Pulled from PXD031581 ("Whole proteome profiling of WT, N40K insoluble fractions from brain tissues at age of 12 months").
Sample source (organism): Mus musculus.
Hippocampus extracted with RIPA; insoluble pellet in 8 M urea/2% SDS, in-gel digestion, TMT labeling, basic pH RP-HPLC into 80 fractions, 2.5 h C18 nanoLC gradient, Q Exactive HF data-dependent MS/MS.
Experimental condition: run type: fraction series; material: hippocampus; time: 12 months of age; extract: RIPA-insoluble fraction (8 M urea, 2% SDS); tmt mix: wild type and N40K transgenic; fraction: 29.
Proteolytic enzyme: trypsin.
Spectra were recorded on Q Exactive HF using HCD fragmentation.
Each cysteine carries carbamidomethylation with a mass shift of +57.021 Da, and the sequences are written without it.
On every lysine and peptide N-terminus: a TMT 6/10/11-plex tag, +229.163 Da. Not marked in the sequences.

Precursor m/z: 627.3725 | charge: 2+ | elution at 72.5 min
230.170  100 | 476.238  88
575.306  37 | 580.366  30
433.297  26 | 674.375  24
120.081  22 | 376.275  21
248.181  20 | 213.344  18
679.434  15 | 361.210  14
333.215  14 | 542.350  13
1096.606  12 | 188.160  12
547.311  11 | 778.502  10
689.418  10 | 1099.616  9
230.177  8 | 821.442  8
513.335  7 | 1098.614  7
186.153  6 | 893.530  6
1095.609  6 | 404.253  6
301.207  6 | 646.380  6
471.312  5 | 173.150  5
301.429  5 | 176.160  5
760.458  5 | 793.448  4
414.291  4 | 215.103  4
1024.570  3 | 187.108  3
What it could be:
1. MDVVFGK [firm]
Calculated mass: 1252.7255 Da | Precursor mass error: +3.9 ppm | Protein: Ubiquitin-associated and SH3 domain-containing protein B (Ubash3b, Q8BGG7) | Neutral mass: 1252.730 Da | Residues the ladder does not order: none
Peak labels: y1 (376.275) | y2 (433.297) | y3 (580.366) | y4 (679.434) | y5 (778.502) | y6 (893.530) | b1 (361.210) | b2 (476.238) | b3 (575.306) | b4 (674.375) | b5 (821.442) | a1 (333.215) | a3 (547.311) | a4 (646.380) | a5 (793.448) | DV-CO internal (187.108) | DV internal (215.103) | F immonium (120.081) | cleaved tag (230.170)